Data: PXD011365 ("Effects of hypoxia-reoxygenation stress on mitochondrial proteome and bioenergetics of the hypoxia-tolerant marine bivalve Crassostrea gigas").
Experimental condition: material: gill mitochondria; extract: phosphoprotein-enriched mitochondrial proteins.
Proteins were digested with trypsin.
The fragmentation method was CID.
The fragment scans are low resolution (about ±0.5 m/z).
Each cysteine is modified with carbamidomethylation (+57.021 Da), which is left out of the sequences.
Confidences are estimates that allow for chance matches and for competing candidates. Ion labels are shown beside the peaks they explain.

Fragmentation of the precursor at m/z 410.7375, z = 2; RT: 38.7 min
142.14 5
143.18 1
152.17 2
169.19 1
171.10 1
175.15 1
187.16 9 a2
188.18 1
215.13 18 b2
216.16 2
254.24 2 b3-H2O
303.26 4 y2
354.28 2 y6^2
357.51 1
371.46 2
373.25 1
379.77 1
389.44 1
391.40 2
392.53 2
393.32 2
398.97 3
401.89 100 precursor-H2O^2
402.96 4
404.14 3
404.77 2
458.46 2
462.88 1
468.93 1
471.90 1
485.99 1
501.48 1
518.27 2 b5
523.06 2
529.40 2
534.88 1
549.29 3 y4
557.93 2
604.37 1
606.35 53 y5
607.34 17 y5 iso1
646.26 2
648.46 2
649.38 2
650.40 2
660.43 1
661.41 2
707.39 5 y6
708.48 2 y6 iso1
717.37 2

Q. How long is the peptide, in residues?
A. Number of residues: 7.

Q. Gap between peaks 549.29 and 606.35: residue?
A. They sit 57.06 apart, and that matches glycine (G) (residue mass 57.02).

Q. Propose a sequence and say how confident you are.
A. LTGFVQR (prob. 0.99)

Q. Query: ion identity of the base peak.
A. m/z 401.89 represents precursor-H2O^2, namely the whole peptide after loss of water.

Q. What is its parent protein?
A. Uncharacterized protein (A0A8W8KNR0), residues 5 to 11.